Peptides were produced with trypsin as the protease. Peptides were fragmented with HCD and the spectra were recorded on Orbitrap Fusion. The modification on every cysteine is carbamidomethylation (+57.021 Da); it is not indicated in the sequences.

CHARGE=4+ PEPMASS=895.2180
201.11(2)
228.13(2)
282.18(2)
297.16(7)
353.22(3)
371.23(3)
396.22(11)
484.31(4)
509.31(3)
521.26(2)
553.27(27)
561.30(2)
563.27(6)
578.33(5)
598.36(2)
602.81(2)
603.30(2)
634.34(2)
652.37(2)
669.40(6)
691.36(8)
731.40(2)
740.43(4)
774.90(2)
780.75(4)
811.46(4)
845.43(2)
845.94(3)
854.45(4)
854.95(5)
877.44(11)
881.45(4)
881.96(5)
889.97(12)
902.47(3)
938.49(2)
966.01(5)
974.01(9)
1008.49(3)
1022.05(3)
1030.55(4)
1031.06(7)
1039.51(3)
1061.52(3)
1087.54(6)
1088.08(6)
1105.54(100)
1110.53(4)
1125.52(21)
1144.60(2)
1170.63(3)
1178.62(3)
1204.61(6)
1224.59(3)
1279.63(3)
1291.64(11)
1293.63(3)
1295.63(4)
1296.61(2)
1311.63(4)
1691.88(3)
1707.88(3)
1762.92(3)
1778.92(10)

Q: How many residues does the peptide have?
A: Its length is 36 residues.

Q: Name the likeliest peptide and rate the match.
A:
- AVSLLNAAAGNGIAHTM(ox)VAPALNLSVPMWGLSGTEK	99%

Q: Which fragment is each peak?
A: 228.13: internal-LN, 282.18: internal-PAL, 353.22: b4-H2O, 371.23: b4, 396.22: internal-PALN, 484.31: b5, 509.31: internal-PALNL, 521.26: y5, 553.27: y10++, 598.36: b6, 602.81: y11++, 634.34: y6, 652.37: b7-NH3, 669.40: b7, 691.36: y7, 731.40: b16++, 740.43: b8, 811.46: b9, 845.43: b18-H2O++, 845.94: b18-NH3++, 854.45: b18++, 854.95: b18++ 13C, 877.44: y8, 881.45: b19-NH3++, 889.97: b19++, 938.49: b20++, 974.01: b21++, 1008.49: y9, 1022.05: b22-NH3++, 1030.55: b22++, 1031.06: b22++ 13C, 1105.54: y10, 1178.62: b25-H2O++, 1204.61: y11, 1291.64: y12, 1707.88: b18, 1778.92: b19